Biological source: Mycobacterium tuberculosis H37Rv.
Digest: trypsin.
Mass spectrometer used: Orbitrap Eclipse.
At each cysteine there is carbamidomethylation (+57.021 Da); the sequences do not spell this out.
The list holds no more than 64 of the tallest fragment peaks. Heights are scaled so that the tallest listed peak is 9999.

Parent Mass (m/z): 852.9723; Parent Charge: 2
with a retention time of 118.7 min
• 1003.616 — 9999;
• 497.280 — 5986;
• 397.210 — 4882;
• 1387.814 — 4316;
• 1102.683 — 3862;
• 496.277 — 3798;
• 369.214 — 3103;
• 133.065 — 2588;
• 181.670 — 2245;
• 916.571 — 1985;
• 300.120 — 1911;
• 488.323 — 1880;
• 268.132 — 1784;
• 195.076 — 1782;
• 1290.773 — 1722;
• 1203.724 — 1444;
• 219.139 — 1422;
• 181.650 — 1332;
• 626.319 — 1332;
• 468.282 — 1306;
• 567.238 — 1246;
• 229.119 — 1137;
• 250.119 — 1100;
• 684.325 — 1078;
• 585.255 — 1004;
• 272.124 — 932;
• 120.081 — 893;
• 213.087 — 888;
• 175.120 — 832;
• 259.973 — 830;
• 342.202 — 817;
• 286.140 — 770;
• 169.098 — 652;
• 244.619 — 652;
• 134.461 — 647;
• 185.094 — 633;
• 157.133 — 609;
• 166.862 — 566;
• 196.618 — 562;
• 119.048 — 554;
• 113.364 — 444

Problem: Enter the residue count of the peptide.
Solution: Residues: 16.

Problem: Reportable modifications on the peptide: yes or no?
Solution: Yes, record acetylation on the N-terminus.

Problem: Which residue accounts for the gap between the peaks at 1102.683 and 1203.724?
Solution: Gap 101.041: threonine (T), residue mass 101.048.

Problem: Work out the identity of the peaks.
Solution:
- y1, 175.120
- y4, 488.323
- y8, 916.571
- y9, 1003.616
- y10, 1102.683
- y11, 1203.724
- y12, 1290.773
- y13, 1387.814
- b2-H2O, 213.087
- b3-H2O, 300.120
- b6-H2O, 585.255
- b7-H2O, 684.325
- int. SP, 185.094
- int. PST-H2O, 268.132
- int. SSP, 272.124
- int. PST, 286.140

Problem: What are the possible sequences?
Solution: (+42.01)-TSSPSTVSTTLLSILR (prob. 99%)

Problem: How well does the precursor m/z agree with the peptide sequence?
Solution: Calc. m/z 852.9725, error -0.3 ppm.

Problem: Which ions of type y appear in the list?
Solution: y1, y4, y8, y9, y10, y11, y12 and y13.